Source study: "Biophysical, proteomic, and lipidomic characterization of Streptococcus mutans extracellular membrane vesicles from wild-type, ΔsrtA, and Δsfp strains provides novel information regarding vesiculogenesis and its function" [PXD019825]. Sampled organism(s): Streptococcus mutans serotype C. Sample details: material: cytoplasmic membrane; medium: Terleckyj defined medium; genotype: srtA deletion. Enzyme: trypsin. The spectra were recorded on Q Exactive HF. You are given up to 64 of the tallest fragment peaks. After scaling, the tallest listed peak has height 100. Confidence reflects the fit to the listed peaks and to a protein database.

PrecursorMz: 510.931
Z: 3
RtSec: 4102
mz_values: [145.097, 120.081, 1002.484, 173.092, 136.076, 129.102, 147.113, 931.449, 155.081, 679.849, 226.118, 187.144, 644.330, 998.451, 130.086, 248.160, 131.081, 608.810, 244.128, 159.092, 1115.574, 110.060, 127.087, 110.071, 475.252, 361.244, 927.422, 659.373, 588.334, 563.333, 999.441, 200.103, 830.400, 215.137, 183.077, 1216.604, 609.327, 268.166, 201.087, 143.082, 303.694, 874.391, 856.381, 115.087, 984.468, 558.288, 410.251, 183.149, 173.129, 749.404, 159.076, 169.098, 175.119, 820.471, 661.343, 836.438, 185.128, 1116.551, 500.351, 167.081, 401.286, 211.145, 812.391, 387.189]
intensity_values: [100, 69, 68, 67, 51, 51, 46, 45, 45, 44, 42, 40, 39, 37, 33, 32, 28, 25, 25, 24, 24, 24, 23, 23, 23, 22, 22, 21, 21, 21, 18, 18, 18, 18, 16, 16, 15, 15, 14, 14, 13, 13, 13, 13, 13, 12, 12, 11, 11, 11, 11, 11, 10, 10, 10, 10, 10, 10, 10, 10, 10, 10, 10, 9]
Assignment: ATAATLATFNADLTK and a sodium ion in place of a proton (+21.982 Da), position not fixed by the fragments
Reliability: 90%
Neutral mass: 1529.771 Da
Assigned peaks: int. AA-CO 115.087 | Imm-F 120.081 | y1-H2O 129.102 | y1-NH3 130.086 | int. AA 143.082 | a2 145.097 | y1 147.113 | b2-H2O 155.081 | b2 173.092 | int. LA 185.128 | int. TL-CO 187.144 | int. TL 215.137 | b3-H2O 226.118 | b3 244.128 | y2 248.160 | y3 361.244 | y10++ 558.288 | y11++ 608.810 | y12++ 644.330 | y13++ 679.849 | y7-H2O 812.391 | y7 830.400 | y8 931.449 | y9-H2O 984.468 | y9 1002.484 | y10 1115.574